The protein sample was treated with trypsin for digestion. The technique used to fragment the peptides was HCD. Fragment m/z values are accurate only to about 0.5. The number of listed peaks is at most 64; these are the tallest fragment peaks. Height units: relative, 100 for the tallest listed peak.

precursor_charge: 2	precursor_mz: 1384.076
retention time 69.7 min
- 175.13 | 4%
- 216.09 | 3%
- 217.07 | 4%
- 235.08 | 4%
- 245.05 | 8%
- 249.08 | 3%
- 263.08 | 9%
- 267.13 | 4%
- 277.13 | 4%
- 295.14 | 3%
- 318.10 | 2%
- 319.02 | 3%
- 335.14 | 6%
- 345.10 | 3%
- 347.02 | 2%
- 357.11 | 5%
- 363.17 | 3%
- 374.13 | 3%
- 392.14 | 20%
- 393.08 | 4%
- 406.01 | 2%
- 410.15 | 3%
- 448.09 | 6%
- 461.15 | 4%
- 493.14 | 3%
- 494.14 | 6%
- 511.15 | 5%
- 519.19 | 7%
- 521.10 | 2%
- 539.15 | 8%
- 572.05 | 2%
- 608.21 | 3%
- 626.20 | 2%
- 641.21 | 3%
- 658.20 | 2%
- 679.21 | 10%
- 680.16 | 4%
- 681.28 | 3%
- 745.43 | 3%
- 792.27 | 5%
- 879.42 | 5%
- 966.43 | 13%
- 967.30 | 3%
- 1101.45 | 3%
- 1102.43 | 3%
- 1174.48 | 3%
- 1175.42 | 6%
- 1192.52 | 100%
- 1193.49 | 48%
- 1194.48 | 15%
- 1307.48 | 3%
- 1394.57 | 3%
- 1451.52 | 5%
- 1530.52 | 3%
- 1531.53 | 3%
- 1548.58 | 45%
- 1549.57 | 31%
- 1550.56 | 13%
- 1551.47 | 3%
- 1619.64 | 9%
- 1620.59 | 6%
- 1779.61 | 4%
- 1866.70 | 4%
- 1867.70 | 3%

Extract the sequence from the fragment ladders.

The 2+ precursor at m/z 1384.076 corresponds to a neutral mass of 2766.137 Da.

y fragments, read from the C-terminus, starting with one water and one proton (19.018):
y1 175.13: +156.11 = R
y2 335.14: +160.01 = C(+57.02)
y3 448.09: +112.95 = L/I
y4 519.19: +71.10 = A
y5 679.21: +160.02 = C(+57.02)
y6 792.27: +113.06 = L/I
y7 879.42: +87.15 = S
y8 966.43: +87.01 = S
y10 1192.52: +226.09 = maybe E + P, or L/I + L/I; order not shown
y11 1307.48: +114.96 = D
y12 1394.57: +87.09 = S
y13 1451.52: +56.95 = G
y14 1548.58: +97.06 = P
y15 1619.64: +71.06 = A
y16 1779.61: +159.97 = C(+57.02)
y17 1866.70: +87.09 = S
Difference between MH+ and the last y ion: 900.44 = a gap, not read here

b series from the N-terminal end, starting value H+ (1.007):
b2 263.08: +262.07 = maybe D + F, or D + M(+15.99), or M + M, or V + Y; order not shown
b3 392.14: +129.06 = E
b4 539.15: +147.01 = F

Across the two ladders, b 539.15 to the complement of y 1866.70: 362.30 = a gap, not read here

Combined: [gap 262.07]EF[gap 362.30]SC(cam)APGSD[gap 226.09]SSLC(cam)ALC(cam)R. These steps give only the mass of each gap. L = Leu or Ile.

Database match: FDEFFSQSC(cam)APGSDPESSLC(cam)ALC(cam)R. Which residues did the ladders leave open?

- FD: calculated 262.095, observed 262.07
- FSQ: calculated 362.159, observed 362.30
- PE: calculated 226.095, observed 226.09
Whole peptide: calculated 2766.136 Da, measured 2766.137.

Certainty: 98%
Assigned peaks: 175.13 y1, 235.08 a2, 245.05 b2-H2O, 263.08 b2, 318.10 y2-NH3, 335.14 y2, 374.13 b3-H2O, 392.14 b3, 393.08 b3 13C, 448.09 y3, 511.15 a4, 519.19 y4, 521.10 b4-H2O, 539.15 b4, 658.20 a5, 679.21 y5, 680.16 y5 13C, 792.27 y6, 879.42 y7, 966.43 y8, 967.30 y8 13C, 1174.48 y10-H2O, 1175.42 y10-NH3, 1192.52 y10, 1193.49 y10 13C, 1307.48 y11, 1394.57 y12, 1451.52 y13, 1530.52 y14-H2O, 1548.58 y14, 1549.57 y14 13C, 1619.64 y15, 1620.59 y15 13C, 1779.61 y16, 1866.70 y17, 1867.70 y17 13C